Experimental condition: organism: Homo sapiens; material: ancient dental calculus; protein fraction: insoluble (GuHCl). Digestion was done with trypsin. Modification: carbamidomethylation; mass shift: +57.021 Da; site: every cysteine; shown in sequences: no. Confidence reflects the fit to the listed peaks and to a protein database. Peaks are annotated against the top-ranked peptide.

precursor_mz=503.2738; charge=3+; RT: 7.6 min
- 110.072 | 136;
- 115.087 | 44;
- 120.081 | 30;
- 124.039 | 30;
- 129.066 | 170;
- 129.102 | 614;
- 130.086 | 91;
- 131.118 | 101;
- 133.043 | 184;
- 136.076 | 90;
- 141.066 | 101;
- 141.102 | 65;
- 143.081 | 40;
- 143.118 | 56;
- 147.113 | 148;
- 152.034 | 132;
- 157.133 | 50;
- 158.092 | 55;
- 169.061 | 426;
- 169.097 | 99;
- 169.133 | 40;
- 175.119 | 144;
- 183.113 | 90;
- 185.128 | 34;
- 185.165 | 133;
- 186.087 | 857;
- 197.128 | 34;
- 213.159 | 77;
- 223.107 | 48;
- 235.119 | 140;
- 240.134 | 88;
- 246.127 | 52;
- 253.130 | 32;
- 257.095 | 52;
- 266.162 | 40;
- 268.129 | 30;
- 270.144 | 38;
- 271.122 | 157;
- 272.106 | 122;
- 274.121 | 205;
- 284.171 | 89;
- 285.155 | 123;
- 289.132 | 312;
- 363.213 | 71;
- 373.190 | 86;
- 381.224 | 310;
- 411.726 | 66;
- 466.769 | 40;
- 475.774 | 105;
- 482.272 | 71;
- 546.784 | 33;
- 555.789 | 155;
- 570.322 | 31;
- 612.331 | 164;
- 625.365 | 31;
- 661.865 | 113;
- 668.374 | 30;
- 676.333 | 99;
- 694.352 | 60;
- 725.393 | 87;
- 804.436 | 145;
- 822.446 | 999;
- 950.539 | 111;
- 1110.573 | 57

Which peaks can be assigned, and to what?
147.113 is y(1) +K; 284.171 is y(2) +H; 381.224 is y(3) +P; 482.272 is y(4) +T; 668.374 is y(6) +SV; 725.393 is y(7) +G; 822.446 is y(8) +P; 411.726 is y(8)(2+); 950.539 is y(9) +K; 475.774 is y(9)(2+); 1110.573 is y(10) +C; 555.789 is y(10)(2+); 612.331 is y(11)(2+) +L; 661.865 is y(12)(2+) +V; 186.087 is b(2) +GQ; 285.155 is b(3) +V; 129.102 is y(1)-H2O; 130.086 is y(1)-NH3; 266.162 is y(2)-H2O; 363.213 is y(3)-H2O; 804.436 is y(8)-H2O; 466.769 is y(9)-H2O(2+); 546.784 is y(10)-H2O(2+); 169.061 is b(2)-NH3; 268.129 is b(3)-NH3; 158.092 is a(2); 185.165 is internal VL-CO; 213.159 is internal VL; 235.119 is internal PH; 246.127 is internal LC-CO; 274.121 is internal LC; 289.132 is internal CK; 373.190 is internal VLC; 110.072 is immonium H; 133.043 is immonium C(cam)

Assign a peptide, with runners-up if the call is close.
1) GQVLCKPGSVTPHK, 99%

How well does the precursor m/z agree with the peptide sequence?
+1.3 ppm, based on a calculated m/z of 503.2732.

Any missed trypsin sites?
No missed cleavages.